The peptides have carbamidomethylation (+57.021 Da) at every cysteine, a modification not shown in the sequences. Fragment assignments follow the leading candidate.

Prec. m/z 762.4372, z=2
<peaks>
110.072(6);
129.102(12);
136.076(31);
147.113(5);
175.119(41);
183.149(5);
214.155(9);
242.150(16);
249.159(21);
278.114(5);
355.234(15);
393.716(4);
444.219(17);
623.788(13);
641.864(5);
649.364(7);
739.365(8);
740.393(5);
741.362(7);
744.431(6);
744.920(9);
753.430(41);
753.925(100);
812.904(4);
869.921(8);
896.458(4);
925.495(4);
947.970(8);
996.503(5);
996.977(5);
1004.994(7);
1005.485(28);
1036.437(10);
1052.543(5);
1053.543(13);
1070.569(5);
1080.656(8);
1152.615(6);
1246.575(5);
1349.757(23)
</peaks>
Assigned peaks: y1 at 175.12, y4 at 444.22, y11 at 1070.57, y13^2+ at 641.86, b2 at 242.15, b3 at 355.23, b11 at 1080.66, b14 at 1349.76, y7-17 at 741.36, y11-17 at 1053.54, y12-17 at 1152.62, a2 at 214.16, p-18^2+ at 753.43, p-17^2+ at 753.93
Best candidate: QLLVGAAIGTRPGDR
Posterior probability: 90%
Not ruled out: none
Share of listed intensity explained: 57%; Cleavages seen: 5 of 14; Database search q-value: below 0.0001; Protein match: Inosine-5'-monophosphate dehydrogenase (A0A7M7T9R4); Position in protein: 249-263; Measured neutral mass: 1522.860 Da

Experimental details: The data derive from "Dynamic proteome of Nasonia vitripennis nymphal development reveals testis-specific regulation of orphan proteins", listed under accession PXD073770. Species: Nasonia vitripennis. Digested with trypsin. MS instrument: Q Exactive HF.